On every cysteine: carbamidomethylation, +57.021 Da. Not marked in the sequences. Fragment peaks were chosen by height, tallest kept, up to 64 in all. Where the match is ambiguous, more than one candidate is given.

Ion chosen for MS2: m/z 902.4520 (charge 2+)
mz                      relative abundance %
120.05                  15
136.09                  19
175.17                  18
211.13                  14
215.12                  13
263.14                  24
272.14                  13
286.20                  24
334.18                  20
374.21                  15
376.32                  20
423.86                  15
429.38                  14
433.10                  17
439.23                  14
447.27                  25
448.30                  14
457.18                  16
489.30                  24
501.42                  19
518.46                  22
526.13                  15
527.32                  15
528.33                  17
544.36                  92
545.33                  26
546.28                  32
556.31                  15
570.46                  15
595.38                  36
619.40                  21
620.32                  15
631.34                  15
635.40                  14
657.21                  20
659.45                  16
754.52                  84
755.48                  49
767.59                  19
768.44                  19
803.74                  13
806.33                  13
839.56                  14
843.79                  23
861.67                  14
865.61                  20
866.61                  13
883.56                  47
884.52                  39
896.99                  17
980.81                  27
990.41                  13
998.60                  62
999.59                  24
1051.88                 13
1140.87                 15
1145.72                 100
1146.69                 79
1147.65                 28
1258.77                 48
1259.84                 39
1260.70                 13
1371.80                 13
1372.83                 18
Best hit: VADM[+15.9949]LLFDEPLPSANR - secure, 99%
Mods: oxidation on M4
Mass error: +1.2 ppm
Matched intensity: 52%
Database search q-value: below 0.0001
Protein: DIX domain-containing protein (TGME49_220090, S8GGW3)
Organism: Toxoplasma gondii
Stretches of unproven order: V1-D3, P10-L11, S13-N15
Peak assignments: F immonium (120.05), y1 (175.17), b3 (286.20), y4-H2O (429.38), y4 (447.27), b5-H2O (528.33), y5 (544.36), y5 isotope (545.33), b5 (546.28), a6 (631.34), b6 (659.45), y7 (754.52), y7 isotope (755.48), y8 (883.56), y9 (998.60), y9 isotope (999.59), y10 (1145.72), y10 isotope (1146.69), y11 (1258.77), y11 isotope (1259.84), y12 (1371.80)

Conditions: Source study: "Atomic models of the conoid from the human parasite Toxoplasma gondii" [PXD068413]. This sample is of Toxoplasma gondii origin. The peptides come from proteins digested with trypsin. The peptides were measured on Orbitrap Eclipse. Fragments were measured at unit resolution, so match them within 0.5 m/z.